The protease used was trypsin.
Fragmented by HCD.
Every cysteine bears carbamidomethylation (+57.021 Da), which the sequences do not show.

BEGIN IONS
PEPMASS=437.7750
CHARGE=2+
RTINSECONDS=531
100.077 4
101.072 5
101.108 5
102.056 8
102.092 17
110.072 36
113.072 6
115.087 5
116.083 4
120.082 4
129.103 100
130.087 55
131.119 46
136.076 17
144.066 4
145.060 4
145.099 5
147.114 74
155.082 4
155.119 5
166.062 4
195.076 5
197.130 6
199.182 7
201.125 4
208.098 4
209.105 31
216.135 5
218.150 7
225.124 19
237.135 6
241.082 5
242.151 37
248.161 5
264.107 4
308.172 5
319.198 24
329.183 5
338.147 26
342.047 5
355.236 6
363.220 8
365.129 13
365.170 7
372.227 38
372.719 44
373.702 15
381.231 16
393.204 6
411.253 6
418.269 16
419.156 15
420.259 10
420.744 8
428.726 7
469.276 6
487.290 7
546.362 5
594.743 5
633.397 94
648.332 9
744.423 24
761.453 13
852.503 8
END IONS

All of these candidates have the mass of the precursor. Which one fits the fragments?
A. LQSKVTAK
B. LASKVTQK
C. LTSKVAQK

A
For the b and y ions, the match counts are 10 for A, 3 for B and 3 for C.

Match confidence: 99%
Assigned peaks: 101.07 Imm-Q, 101.11 Imm-K, 129.10 y1-H2O, 130.09 y1-NH3, 147.11 y1, 201.13 y2-NH3, 216.14 int(SK), 218.15 y2, 225.12 b2-NH3, 242.15 b2, 319.20 y3, 329.18 b3, 372.23 y7-H2O 2+, 372.72 y7-NH3 2+, 381.23 y7 2+, 418.27 y4, 546.36 y5, 633.40 y6, 744.42 y7-NH3, 761.45 y7